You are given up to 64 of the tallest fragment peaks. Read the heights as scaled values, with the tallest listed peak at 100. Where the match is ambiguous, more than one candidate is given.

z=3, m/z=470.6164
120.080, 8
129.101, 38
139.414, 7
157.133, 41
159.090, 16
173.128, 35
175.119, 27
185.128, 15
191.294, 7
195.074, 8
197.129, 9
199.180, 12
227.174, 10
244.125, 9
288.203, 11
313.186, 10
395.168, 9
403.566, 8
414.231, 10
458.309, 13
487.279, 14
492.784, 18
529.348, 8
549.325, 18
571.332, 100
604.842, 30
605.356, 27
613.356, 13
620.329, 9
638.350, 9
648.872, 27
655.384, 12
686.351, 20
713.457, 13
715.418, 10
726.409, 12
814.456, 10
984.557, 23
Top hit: LAQIGLKDPWIR
Match confidence: 90%
Next best: nothing close
Molecular formula: C66H108N18O16 | Calculated monoisotopic mass: 1408.8191 Da | Explained intensity: 58% | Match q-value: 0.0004 | Protein match: NADH dehydrogenase [ubiquinone] 1 beta subcomplex subunit 3 (ndub-3, Q18095) | Location: 33-44 | Organism: Caenorhabditis elegans | Observed mass: 1408.827 Da | Residues whose order the peaks leave open: G5-L6, P9-W10
Explained peaks: 157.133 a2 | 159.090 immonium W | 175.119 y1 | 185.128 b2 | 288.203 y2 | 313.186 b3 | 414.231 int(GLKD) | 492.784 y8^2 | 549.325 y9^2 | 571.332 y4 | 604.842 y10-17^2 | 613.356 y10^2 | 648.872 y11^2 | 686.351 y5 | 814.456 y6 | 984.557 y8

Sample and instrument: The sample was prepared from Caenorhabditis elegans. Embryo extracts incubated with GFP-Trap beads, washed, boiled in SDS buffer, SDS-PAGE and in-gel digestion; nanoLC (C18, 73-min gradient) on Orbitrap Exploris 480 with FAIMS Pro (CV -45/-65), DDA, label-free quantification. Recorded for this sample: material: embryos; treatment: heat stress (26 °C); extract: GFP-Trap immunoprecipitation. enzyme=trypsin. Measured on Orbitrap Exploris 480 (HCD).